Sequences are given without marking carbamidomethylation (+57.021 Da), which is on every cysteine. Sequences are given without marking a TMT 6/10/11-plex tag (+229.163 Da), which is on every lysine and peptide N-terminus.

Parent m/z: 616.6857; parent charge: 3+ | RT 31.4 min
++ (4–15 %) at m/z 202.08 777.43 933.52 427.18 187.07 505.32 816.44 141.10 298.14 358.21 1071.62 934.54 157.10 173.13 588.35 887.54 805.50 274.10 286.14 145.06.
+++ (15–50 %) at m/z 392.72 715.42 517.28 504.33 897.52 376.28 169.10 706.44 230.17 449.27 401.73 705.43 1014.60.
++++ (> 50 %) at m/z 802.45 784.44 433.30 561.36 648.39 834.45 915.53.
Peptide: TGEVVSIVGESGAGK, secure
Modified residues: only the fixed ones
Molecular formula: C74[13C]8H140N18[15N]2O27
Mass error: -2.9 ppm
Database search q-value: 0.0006
Neutral mass: 1847.035 Da
Order not shown by the fragments: T1-E3
Assignments: 145.06 int SG, 157.10 int VG, 187.07 int GE, 230.17 tag ion, 274.10 int GES, 286.14 int GEV, 376.28 y1, 433.30 y2, 504.33 y3, 517.28 b3, 561.36 y4, 648.39 y5, 715.42 b5, 777.43 y6, 784.44 b6-H2O, 802.45 b6, 816.44 y7-H2O, 834.45 y7, 887.54 a7, 897.52 b7-H2O, 915.53 b7, 933.52 y8, 1014.60 b8, 1071.62 b9

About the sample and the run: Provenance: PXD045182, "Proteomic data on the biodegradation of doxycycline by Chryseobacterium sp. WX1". Sample source (organism): Chryseobacterium sp. P567. Sample details: strain: WX1; material: cells; time: 24 h; medium: doxycycline degradation medium. The sample was digested using trypsin. The fragmentation method was HCD, and the measurements were made on Orbitrap Exploris 480.